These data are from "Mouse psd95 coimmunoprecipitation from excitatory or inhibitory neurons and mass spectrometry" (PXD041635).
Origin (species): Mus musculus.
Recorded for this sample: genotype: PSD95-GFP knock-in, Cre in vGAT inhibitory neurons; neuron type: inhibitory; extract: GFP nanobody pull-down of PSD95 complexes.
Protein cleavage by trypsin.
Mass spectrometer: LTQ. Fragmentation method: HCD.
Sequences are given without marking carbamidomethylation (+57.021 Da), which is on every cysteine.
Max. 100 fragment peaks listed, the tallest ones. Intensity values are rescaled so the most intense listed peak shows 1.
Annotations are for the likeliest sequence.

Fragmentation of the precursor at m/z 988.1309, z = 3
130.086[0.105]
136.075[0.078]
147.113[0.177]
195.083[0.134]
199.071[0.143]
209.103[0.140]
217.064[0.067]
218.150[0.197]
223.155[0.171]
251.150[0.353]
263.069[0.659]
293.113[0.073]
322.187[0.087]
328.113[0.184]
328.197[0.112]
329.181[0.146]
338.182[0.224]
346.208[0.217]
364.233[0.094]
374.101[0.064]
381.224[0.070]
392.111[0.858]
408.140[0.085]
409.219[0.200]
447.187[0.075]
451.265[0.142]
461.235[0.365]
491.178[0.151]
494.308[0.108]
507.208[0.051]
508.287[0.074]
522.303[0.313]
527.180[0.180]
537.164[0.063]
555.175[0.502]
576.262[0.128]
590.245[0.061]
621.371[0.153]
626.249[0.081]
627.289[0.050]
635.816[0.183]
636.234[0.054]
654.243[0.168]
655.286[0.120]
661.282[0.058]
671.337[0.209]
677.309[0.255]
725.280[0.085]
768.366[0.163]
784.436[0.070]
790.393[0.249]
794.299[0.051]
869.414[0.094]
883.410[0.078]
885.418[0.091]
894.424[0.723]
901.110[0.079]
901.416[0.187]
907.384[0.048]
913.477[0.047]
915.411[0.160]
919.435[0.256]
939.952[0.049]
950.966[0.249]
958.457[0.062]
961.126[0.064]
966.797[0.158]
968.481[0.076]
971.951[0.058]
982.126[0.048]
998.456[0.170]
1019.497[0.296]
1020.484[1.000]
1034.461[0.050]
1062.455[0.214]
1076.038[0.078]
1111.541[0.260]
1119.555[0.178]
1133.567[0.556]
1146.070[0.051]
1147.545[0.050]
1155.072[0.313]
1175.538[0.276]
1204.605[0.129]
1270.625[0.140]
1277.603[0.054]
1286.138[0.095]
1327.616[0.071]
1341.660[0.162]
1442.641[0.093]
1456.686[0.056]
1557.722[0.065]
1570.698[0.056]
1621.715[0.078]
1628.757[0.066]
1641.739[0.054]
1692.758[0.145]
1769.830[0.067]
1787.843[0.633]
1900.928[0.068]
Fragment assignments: y1 +K (147.11), y2 +A (218.15), y3 +Q (346.21), y4 +D (461.24), y5 +D (576.26), y6 +T (677.31), y7 +L (790.39), y8 +E (919.44), y9 +T (1020.48), y10 +L (1133.57), y11 +H (1270.63), y11++ (635.82), y12 +A (1341.66), y12++ (671.34), y13 +D (1456.69), y16 +PSF (1787.84), y16++ (894.42), y17 +L (1900.93), y17++ (950.97), y18++ +H (1019.50), y19++ +L (1076.04), y20++ +S (1119.56), y21++ +A (1155.07), y22++ +V (1204.61), y23++ +Y (1286.14), b2 +M[Oxidation]D (263.07), b3 +E (392.11), b4 +Y (555.18), b5 +V (654.24), b6 +A (725.28), b9 +SLH (1062.46), b10 +L (1175.54), b14 (1621.72), b15 +A (1692.76), b16++ +H (915.41), b17++ +L (971.95), y1-NH3 (130.09), y3-H2O (328.20), y3-NH3 (329.18), y16-H2O (1769.83), y16-H2O++ (885.42), y21-H2O++ (1146.07), b2-CH4SO (199.07), b3-CH4SO (328.11), b3-H2O (374.10), b4-CH4SO (491.18), b4-H2O (537.16), b5-CH4SO (590.25), b5-H2O (636.23), b6-CH4SO (661.28), b7-H2O (794.30), b8-H2O (907.38), b9-CH4SO (998.46), b10-CH4SO (1111.54), b14-CH4SO (1557.72), b15-CH4SO (1628.76), a4 (527.18), a5 (626.25), a9 (1034.46), a10 (1147.55), precursor-CH4SO+++ (966.80), precursor-H2O+++ (982.13), int(AH) (209.10), int(LH-CO) (223.16), int(LH) (251.15), int(EY) (293.11), int(AHL) (322.19), int(SLH) (338.18), int(LHL) (364.23), int(DEY) (408.14), int(ASLH) (409.22), int(PSFD) (447.19), int(SLHL) (451.27), int(DEYV) (507.21), int(PSFDAH) (655.29), immonium Y (136.08)
Candidate peptides:
* M[Oxidation]DEYVASLHLPSFDAHLTELTDDQAK, probability 0.99
Theoretical neutral mass: 2961.3702 Da
Precursor error: +0.2 ppm
Matched intensity: 87%
Backbone bonds with an ion: 22 of 25
Source protein: S-adenosylhomocysteine hydrolase-like protein 1 (Ahcyl1, Q80SW1)
Location: 488-513
Protein's organism: Mus musculus
Stretches of unproven order: M1-D2, P11-F13